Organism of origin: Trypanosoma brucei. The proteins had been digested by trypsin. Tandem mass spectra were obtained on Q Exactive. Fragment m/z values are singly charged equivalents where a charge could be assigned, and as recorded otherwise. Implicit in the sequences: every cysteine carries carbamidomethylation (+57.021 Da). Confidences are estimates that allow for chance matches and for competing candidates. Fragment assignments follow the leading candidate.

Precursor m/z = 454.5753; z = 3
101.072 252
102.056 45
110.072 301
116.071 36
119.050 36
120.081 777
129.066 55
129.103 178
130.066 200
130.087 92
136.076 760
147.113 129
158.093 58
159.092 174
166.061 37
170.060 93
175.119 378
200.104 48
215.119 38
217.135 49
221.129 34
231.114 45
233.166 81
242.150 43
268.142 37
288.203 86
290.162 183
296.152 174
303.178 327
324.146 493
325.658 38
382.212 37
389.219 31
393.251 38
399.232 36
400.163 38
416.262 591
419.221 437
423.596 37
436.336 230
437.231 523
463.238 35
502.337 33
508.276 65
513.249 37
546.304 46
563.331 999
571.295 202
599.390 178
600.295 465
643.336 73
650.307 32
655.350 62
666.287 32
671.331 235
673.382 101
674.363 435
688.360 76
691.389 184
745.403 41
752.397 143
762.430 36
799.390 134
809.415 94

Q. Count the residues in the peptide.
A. Its length is 10 residues.

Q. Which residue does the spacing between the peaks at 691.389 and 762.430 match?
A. Observed difference: 71.041. Matching residue: alanine (A). Residue mass: 71.037.

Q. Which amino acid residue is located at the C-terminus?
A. Arginine, symbol R.

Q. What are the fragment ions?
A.
101.072 Q immonium
110.072 H immonium
120.081 F immonium
136.076 Y immonium
158.093 y1-NH3
159.092 W immonium
175.119 y1
200.104 int AQ
242.150 int LQ
296.152 a2
303.178 y2
324.146 b2
389.219 int QFL
399.232 y3-NH3
416.262 y3
419.221 b3-H2O
437.231 b3
463.238 int WLY
546.304 y4-NH3
563.331 y4
600.295 b4
643.336 a5
671.331 b5
674.363 y5-NH3
691.389 y5
745.403 y6-NH3
762.430 y6
799.390 b6

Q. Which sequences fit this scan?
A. {"HWLYAQFLQR": 0.99}

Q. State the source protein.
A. VWFA domain-containing protein (Tb07.26A24.970, Q57X62), residues 652 to 661.

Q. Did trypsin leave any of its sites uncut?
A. Missed sites: 0.

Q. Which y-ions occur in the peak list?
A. y1, y2, y3, y4, y5 and y6.